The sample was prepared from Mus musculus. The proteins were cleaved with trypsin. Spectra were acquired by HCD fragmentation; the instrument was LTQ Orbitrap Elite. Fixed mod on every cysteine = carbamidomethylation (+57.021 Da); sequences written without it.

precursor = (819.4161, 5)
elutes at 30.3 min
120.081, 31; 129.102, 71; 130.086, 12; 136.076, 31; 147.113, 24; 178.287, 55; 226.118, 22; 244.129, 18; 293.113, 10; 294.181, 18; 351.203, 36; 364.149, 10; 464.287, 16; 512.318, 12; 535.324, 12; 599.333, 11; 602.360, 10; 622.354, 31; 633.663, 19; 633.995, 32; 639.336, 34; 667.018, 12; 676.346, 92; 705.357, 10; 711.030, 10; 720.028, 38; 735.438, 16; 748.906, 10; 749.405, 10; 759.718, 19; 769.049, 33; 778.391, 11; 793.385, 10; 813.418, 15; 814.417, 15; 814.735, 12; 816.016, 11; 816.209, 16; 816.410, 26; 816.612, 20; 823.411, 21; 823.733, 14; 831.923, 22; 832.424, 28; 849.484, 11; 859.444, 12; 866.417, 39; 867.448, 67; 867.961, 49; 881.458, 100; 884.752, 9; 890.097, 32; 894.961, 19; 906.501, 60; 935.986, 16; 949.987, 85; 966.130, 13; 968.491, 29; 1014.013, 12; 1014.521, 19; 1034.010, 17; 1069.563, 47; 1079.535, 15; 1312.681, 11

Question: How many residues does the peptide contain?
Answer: Length: 34 residues.

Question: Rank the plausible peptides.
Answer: LRLEPFCTQRPYTVHQMFYEALDKYGNLSALGFK
Estimated confidence: 99%
Other contenders: nothing close

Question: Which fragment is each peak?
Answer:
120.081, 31 Imm-F; 129.102, 71 y1-18; 130.086, 12 y1-17; 136.076, 31 Imm-Y; 147.113, 24 y1; 178.287, 55 ?; 226.118, 22 ?; 244.129, 18 int DK; 293.113, 10 int YE; 294.181, 18 y2; 351.203, 36 y3; 364.149, 10 int YEA; 464.287, 16 y4; 512.318, 12 b4; 535.324, 12 y5; 599.333, 11 y11^2; 602.360, 10 ?; 622.354, 31 y6; 633.663, 19 b15^3; 633.995, 32 b15^3 13C; 639.336, 34 ?; 667.018, 12 ?; 676.346, 92 b16^3; 705.357, 10 ?; 711.030, 10 ?; 720.028, 38 b17^3; 735.438, 16 y7; 748.906, 10 y14^2; 749.405, 10 y14^2 13C; 759.718, 19 ?; 769.049, 33 b18^3; 778.391, 11 ?; 793.385, 10 ?; 813.418, 15 ?; 814.417, 15 ?; 814.735, 12 ?; 816.016, 11 precursor-17^5; 816.209, 16 precursor-17^5 13C; 816.410, 26 precursor-17^5 13C2; 816.612, 20 precursor-17^5 13C3; 823.411, 21 b19^3; 823.733, 14 ?; 831.923, 22 b13^2; 832.424, 28 b13^2 13C; 849.484, 11 y8; 859.444, 12 ?; 866.417, 39 b20^3; 867.448, 67 ?; 867.961, 49 ?; 881.458, 100 b14^2; 884.752, 9 ?; 890.097, 32 b21^3; 894.961, 19 y16^2; 906.501, 60 y9; 935.986, 16 ?; 949.987, 85 b15^2; 966.130, 13 b23^3; 968.491, 29 y17^2; 1014.013, 12 b16^2; 1014.521, 19 b16^2 13C; 1034.010, 17 y18^2; 1069.563, 47 y10; 1079.535, 15 b17^2; 1312.681, 11 y12

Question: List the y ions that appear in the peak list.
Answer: y1, y2, y3, y4, y5, y6, y7, y8, y9, y10, y11, y12, y14, y16, y17 and y18.

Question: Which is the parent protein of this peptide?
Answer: Long-chain-fatty-acid--CoA ligase ACSBG1 (Acsbg1, Q99PU5), residues 89 to 122.

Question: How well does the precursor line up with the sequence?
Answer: Calc. m/z 819.4151, error +1.2 ppm.

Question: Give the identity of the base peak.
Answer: m/z 881.458: b14^2, the first 14 residues (LRLEPFCTQRPYTV), charge 2+.